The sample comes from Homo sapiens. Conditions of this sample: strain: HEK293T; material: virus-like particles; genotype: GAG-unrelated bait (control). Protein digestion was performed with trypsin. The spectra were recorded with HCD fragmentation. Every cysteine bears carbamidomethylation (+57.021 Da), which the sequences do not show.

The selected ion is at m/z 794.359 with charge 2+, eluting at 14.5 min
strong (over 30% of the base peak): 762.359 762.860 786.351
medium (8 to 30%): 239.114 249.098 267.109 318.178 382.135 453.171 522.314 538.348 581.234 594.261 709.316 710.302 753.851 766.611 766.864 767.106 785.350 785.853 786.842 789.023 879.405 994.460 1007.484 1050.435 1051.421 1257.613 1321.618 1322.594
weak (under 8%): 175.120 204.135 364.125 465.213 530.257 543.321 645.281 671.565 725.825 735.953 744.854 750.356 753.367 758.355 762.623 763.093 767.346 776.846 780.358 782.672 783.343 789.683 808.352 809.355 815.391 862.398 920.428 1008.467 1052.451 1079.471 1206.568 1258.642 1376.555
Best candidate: HEDAQKAVDEM[Oxidation]NGK
Probability correct: 0.99
Monoisotopic mass: 1586.6995 Da
Cleavages seen: 11 of 13
Residues the ladder does not order: V8-D9, G13-K14
What each peak is: 204.135 = y2; 318.178 = y3; 465.213 = y4; 594.261 = y5; 808.352 = y7; 1007.484 = y9; 1206.568 = y11; 1321.618 = y12; 725.825 = y13²⁺; 267.109 = b2; 382.135 = b3; 453.171 = b4; 581.234 = b5; 709.316 = b6; 780.358 = b7; 994.460 = b9; 530.257 = y5-CH4SO; 645.281 = y6-CH4SO; 815.391 = y8-CH4SO; 1257.613 = y12-CH4SO; 249.098 = b2-H2O; 364.125 = b3-H2O; 762.359 = b7-H2O; 862.398 = b8-NH3; 239.114 = a2; 785.350 = precursor-H2O²⁺; 785.853 = precursor-NH3²⁺; 786.351 = precursor-NH3²⁺ 13C